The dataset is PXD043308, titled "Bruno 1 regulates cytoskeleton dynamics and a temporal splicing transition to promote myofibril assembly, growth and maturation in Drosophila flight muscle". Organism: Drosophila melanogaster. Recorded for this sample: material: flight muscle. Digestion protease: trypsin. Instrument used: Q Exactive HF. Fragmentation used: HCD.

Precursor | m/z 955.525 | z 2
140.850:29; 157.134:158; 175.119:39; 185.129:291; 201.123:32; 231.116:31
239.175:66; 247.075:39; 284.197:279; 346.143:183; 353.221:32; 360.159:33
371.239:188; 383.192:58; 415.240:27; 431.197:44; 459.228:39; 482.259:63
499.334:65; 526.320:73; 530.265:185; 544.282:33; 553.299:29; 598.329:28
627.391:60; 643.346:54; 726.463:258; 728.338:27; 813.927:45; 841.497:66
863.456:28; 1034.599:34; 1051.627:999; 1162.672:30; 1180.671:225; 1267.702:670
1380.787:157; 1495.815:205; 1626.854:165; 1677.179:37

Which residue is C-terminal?
Arginine, i.e. R.

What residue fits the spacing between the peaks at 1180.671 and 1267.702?
It works out to 87.031, which fits serine (S) (residue mass 87.032).

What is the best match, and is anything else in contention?
ALVMDISEPLDVQKPVR (high)

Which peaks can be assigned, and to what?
{"157.13": "a2", "175.12": "y1", "185.13": "b2", "201.12": "int. IS", "231.12": "int. VM", "247.08": "int. MD", "284.20": "b3", "346.14": "int. VMD", "360.16": "int. MDI", "371.24": "y3", "415.24": "b4", "459.23": "int. LVMD", "499.33": "y4", "526.32": "y9^2+", "530.27": "b5", "553.30": "int. PLDVQ", "627.39": "y5", "643.35": "b6", "726.46": "y6", "813.93": "y14^2+", "841.50": "y7", "1034.60": "y9-NH3", "1051.63": "y9", "1180.67": "y10", "1267.70": "y11", "1380.79": "y12", "1495.82": "y13", "1626.85": "y14"}

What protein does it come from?
Stretchin-Mlck, isoform R (Strn-Mlck, A1ZA73), residues 111 to 127.

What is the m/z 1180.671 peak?
What appears at m/z 1180.671 is y10, namely the last 10 residues (EPLDVQKPVR), charge 1+.

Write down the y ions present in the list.
y1, y3, y4, y5, y6, y7, y9, y10, y11, y12, y13 and y14.

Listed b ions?
b2, b3, b4, b5 and b6.